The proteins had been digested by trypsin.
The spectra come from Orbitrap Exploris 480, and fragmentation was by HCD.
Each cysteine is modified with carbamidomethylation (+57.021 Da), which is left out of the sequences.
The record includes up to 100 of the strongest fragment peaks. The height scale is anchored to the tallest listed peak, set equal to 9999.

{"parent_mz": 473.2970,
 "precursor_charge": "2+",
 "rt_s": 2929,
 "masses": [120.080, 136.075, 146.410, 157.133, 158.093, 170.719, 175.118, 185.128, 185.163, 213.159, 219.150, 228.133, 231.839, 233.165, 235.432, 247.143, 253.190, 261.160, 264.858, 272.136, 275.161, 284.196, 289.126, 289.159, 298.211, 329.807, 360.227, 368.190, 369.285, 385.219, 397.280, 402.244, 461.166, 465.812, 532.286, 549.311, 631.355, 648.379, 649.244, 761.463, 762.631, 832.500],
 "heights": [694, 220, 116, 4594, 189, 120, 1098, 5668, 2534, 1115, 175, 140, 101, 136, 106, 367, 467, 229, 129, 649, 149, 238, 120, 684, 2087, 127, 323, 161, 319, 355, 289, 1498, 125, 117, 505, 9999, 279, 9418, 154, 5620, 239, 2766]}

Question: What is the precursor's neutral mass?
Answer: 944.579 Da, i.e. (m/z − 1.00728) × 2.

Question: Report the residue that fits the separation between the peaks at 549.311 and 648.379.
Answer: The gap equals 99.068 and corresponds to valine (V), which has a residue mass of 99.068.

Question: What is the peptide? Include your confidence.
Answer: LAIVFLNR (0.99)

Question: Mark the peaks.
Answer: 549.31 = y(4), 648.38 = y(5), 185.13 = b(2), 761.46 = y(6), 157.13 = a(2), 832.50 = y(7), 185.16 = internal IV-CO, 298.21 = b(3), 402.24 = y(3), 213.16 = internal IV, 175.12 = y(1), 120.08 = Imm-F, 289.16 = y(2), 272.14 = y(2)-NH3, 532.29 = y(4)-NH3, 247.14 = internal VF, 385.22 = y(3)-NH3, 360.23 = internal IVF, 369.29 = a(4), 397.28 = b(4), 631.36 = y(5)-NH3, 284.20 = internal AIV, 261.16 = internal FL, 158.09 = y(1)-NH3, 219.15 = internal VF-CO, 275.16 = y(4)++, 228.13 = internal LN, 233.17 = internal FL-CO

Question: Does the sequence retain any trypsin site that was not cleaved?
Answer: There are none.

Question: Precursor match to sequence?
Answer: The deviation from the calculated m/z of 473.2976 is -1.4 ppm.

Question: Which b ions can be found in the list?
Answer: b2, b3 and b4.

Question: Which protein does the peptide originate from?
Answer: Methyltransferase domain-containing protein (metl-13, Q17539), residues 322 to 329.